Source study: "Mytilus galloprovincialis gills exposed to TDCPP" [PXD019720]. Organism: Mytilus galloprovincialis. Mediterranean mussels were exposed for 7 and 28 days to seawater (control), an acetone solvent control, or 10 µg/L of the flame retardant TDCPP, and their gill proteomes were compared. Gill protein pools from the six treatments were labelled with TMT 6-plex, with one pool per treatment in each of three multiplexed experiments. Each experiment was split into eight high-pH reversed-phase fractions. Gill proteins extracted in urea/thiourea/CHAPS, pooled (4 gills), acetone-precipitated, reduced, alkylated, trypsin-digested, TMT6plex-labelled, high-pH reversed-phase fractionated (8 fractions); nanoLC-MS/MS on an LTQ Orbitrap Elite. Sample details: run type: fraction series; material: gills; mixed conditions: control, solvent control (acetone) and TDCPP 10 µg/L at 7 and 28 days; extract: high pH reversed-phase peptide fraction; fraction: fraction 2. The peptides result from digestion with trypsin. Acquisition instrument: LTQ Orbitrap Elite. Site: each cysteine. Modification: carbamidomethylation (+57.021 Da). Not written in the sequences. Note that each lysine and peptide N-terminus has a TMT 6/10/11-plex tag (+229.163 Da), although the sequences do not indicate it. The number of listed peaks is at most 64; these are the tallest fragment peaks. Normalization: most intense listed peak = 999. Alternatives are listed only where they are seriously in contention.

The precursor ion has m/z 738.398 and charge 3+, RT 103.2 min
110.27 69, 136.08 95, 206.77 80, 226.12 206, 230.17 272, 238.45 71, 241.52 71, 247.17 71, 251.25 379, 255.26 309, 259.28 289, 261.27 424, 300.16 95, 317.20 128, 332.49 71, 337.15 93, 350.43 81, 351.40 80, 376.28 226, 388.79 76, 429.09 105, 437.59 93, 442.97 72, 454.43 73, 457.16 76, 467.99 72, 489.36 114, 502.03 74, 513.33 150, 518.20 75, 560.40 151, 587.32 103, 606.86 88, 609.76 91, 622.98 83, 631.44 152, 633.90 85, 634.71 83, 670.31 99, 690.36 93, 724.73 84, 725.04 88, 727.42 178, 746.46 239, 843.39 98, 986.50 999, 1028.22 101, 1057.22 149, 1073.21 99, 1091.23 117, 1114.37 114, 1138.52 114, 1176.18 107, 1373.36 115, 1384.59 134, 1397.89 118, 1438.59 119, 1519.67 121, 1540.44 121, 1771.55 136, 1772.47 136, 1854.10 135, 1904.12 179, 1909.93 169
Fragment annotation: 376.28 y1 +K, 489.36 y2 +L, 560.40 y3 +A, 631.44 y4 +A, 746.46 y5 +D, 317.20 b1 +S, 513.33 b3 +PV, 727.42 b5 +VD, 986.50 b8 +SGD, 230.17 intact tag
Best candidate: SPVVDSGDPQQQDAALK
Match probability: 0.99
Other possibilities: none close
Modified residues: only the fixed ones | Chemical formula: C89[13C]8H159N23[15N]2O33 | Bond coverage: 9 of 16 | Protein: Peroxin-19 (MGAL_10B046529, A0A8B6H8H9) | Residues: 76-92 | Residues whose order the peaks leave open: P2-V3, V4-D5, S6-D8, P9-Q12